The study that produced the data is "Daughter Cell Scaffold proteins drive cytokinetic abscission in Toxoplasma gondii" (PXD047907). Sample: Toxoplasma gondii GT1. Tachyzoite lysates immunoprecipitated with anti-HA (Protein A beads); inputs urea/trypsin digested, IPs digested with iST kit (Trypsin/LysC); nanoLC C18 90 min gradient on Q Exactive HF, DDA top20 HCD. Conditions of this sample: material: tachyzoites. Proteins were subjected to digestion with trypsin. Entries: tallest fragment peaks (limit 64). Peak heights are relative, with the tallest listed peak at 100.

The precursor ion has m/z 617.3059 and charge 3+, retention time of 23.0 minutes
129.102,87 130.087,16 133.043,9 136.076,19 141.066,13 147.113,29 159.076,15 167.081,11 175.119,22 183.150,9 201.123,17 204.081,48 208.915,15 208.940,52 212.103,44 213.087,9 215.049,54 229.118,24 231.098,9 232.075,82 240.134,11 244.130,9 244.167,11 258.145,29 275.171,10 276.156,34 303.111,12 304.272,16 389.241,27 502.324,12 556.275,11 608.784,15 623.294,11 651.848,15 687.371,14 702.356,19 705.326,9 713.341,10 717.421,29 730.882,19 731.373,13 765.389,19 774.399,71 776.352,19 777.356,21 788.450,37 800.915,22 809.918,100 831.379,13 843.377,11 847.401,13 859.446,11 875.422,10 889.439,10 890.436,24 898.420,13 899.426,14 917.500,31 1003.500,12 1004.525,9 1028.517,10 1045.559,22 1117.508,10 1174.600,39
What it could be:
1. AC(+57.02)ASGTKEQEATNILEK | 0.99
Modifications: carbamidomethylation on C2
Chemical formula: C75H128N22O30S
Precursor error: +3.8 ppm
Matched intensity: 57%
Species: Toxoplasma gondii
Measured neutral mass: 1848.896 Da
Matched peaks:
129.102,87 [y1-H2O] 130.087,16 [y1-NH3] 133.043,9 [imm(C(cam))] 136.076,19 [n/a] 141.066,13 [int. AS-H2O] 147.113,29 [y1] 159.076,15 [int. AS] 167.081,11 [n/a] 175.119,22 [n/a] 183.150,9 [n/a] 201.123,17 [n/a] 204.081,48 [a2] 208.915,15 [n/a] 208.940,52 [n/a] 212.103,44 [n/a] 213.087,9 [n/a] 215.049,54 [n/a] 229.118,24 [n/a] 231.098,9 [n/a] 232.075,82 [b2] 240.134,11 [n/a] 244.130,9 [n/a] 244.167,11 [n/a] 258.145,29 [y2-H2O] 275.171,10 [n/a] 276.156,34 [y2] 303.111,12 [b3] 304.272,16 [n/a] 389.241,27 [y3] 502.324,12 [y4] 556.275,11 [n/a] 608.784,15 [n/a] 623.294,11 [n/a] 651.848,15 [y11++] 687.371,14 [n/a] 702.356,19 [n/a] 705.326,9 [n/a] 713.341,10 [n/a] 717.421,29 [y6] 730.882,19 [y13++] 731.373,13 [n/a] 765.389,19 [y14-H2O++] 774.399,71 [y14++] 776.352,19 [n/a] 777.356,21 [n/a] 788.450,37 [y7] 800.915,22 [y15-H2O++] 809.918,100 [y15++] 831.379,13 [n/a] 843.377,11 [n/a] 847.401,13 [n/a] 859.446,11 [n/a] 875.422,10 [n/a] 889.439,10 [n/a] 890.436,24 [n/a] 898.420,13 [n/a] 899.426,14 [n/a] 917.500,31 [y8] 1003.500,12 [n/a] 1004.525,9 [n/a] 1028.517,10 [y9-NH3] 1045.559,22 [y9] 1117.508,10 [n/a] 1174.600,39 [y10]